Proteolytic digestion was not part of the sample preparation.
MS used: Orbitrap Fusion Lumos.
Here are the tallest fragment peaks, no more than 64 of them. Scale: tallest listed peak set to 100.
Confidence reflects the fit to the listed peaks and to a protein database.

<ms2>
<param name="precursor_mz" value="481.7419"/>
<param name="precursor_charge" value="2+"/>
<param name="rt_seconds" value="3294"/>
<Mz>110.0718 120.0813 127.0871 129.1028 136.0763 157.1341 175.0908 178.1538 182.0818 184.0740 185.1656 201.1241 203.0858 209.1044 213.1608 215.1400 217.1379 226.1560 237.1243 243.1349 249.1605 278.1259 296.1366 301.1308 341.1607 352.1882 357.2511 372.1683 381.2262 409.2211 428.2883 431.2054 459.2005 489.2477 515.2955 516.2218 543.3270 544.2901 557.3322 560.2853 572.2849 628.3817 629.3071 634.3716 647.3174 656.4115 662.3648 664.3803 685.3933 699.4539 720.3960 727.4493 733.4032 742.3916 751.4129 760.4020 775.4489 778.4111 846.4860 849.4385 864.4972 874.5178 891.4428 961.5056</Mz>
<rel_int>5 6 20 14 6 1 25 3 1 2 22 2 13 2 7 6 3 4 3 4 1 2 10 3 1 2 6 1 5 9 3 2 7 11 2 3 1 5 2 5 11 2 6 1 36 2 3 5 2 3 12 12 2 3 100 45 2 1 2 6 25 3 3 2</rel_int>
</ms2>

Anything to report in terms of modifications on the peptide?
No modification to report.

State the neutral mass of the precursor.
961.469 Da, the result of (m/z minus 1.00728) times 2.

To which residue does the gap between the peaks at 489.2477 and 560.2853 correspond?
Subtraction gives 71.0376, which matches the residue mass of alanine (A) (71.0371).

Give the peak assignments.
352.1882  y(3) +YGL
489.2477  y(4) +H
560.2853  y(5) +A
647.3174  y(6) +S
760.4020  y(7) +I
891.4428  y(8) +M
203.0858  b(2) +AM
629.3071  y(6)-H2O
742.3916  y(7)-H2O
175.0908  a(2)
278.1259  internal-SAH-H2O
296.1366  internal-SAH
372.1683  internal-AHY
409.2211  internal-ISAH
459.2005  internal-SAHY
110.0718  imm. H
136.0763  imm. Y

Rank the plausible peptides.
AMISAHYGL - high, 99%
Further peaks fit a co-eluting peptide: VLSSRLAFA/2 at m/z 482.28, with b(2) 213.1608, y(2) 237.1243, b(5) 543.3270, b(6) 656.4115, y(6) 664.3803, b(7) 727.4493, y(7) 751.4129, y(8) 864.4972, b(8) 874.5178